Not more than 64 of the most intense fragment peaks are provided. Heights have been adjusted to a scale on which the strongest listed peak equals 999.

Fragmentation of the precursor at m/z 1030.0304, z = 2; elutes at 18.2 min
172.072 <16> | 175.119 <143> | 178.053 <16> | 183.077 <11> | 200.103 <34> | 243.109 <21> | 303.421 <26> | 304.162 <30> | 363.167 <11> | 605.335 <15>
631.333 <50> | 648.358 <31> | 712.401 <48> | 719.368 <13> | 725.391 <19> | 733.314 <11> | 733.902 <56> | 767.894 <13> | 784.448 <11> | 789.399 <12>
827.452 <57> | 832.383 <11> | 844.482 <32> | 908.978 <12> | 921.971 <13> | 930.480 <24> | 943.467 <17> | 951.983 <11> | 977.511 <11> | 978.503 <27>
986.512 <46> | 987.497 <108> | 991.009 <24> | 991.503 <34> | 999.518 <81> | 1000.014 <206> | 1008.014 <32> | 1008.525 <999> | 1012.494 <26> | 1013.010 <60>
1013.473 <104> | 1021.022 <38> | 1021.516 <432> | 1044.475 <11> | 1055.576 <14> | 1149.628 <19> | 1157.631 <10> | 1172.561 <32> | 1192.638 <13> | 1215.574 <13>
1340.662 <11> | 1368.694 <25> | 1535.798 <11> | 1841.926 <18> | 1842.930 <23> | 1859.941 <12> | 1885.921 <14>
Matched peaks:
  175.119 y1+
  183.077 b2-NH3+
  200.103 b2+
  363.167 b3+
  605.335 y10++
  631.333 y5-NH3+
  648.358 y5+
  725.391 y13-NH3++
  733.314 b7-H2O+
  733.902 y13++
  827.452 y7-NH3+
  832.383 b8-H2O+
  844.482 y7+
  921.971 y16-NH3++
  930.480 y16++
  1021.022 precursor-H2O++
  1021.516 precursor-NH3++
  1044.475 b10+
  1055.576 y9-NH3+
  1192.638 y10-NH3+
  1215.574 b11+
  1842.930 y16-NH3+
  1859.941 y16+
Assignment: AQYTEGTVHGK(carb)PVPGYRR
Match confidence: tentative, 40%
Could also be: anything else - tentative, 60%
Neutral mass: 2058.046 Da

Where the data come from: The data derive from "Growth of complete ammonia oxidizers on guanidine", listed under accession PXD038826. Taxonomy: Candidatus Nitrospira inopinata. The sample was digested using trypsin. Acquisition: HCD on Q Exactive HF.